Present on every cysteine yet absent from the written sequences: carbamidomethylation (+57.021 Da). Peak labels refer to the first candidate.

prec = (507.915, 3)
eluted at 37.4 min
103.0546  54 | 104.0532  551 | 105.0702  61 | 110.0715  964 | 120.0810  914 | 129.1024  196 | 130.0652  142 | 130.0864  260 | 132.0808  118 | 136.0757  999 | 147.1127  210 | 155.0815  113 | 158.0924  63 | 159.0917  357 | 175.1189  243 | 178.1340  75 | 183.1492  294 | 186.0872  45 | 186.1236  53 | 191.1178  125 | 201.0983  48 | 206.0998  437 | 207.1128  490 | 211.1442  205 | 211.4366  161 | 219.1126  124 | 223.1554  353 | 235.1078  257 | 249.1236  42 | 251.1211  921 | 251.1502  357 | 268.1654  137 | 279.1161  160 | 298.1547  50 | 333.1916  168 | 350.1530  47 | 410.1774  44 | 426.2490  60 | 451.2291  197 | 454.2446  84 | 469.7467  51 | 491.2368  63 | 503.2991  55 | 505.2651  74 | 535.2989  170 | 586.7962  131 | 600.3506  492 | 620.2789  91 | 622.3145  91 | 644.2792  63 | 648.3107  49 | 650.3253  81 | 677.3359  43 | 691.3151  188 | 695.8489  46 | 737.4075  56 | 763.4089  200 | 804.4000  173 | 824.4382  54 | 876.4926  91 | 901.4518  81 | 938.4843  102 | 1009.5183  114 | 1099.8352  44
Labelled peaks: 147.1127 y1 +K, 333.1916 y2 +W, 503.2991 y4 +GL, 600.3506 y5 +P, 737.4075 y6 +H, 824.4382 y7 +S, 938.4843 y8 +N, 469.7467 y8++, 1009.5183 y9 +A, 505.2651 y9++, 586.7962 y10++ +Y, 622.3145 y11++ +A, 695.8489 y12++ +F, 279.1161 b2 +MF, 350.1530 b3 +A, 129.1024 y1-H2O, 130.0864 y1-NH3, 251.1211 a2, 155.0815 int PG, 158.0924 int AN-CO, 186.0872 int AN, 191.1178 int FA-CO, 207.1128 int AY-CO, 219.1126 int FA, 235.1078 int AY, 268.1654 int PGL, 410.1774 int ANSH, 454.2446 int PGLW, 104.0532 immonium M, 110.0715 immonium H, 120.0810 immonium F, 136.0757 immonium Y, 159.0917 immonium W
Best candidate: MFAYANSHPGLWK, 99%
Formula: C72H100N18O17S
Calculated monoisotopic mass: 1520.7235 Da
Explained intensity: 66%
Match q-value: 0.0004
Source protein: Uncharacterized electron transport protein YkgF (ykgF, P77536)
Protein positions: 405-417
Organism: Escherichia coli

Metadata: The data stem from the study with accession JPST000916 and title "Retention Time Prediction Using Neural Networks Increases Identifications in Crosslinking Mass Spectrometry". Sampled organism(s): Escherichia coli. Recorded for this sample: strain: K-12 BW25113; material: cell lysate (soluble high molecular weight proteome); treatment: crosslinked with disuccinimidyl suberate; extract: SEC fractions pooled, SCX and hSAX fractionation; fraction: SCX 18, hSAX 10. Digestion enzyme: trypsin. The mass spectrometer used for acquisition was Q Exactive.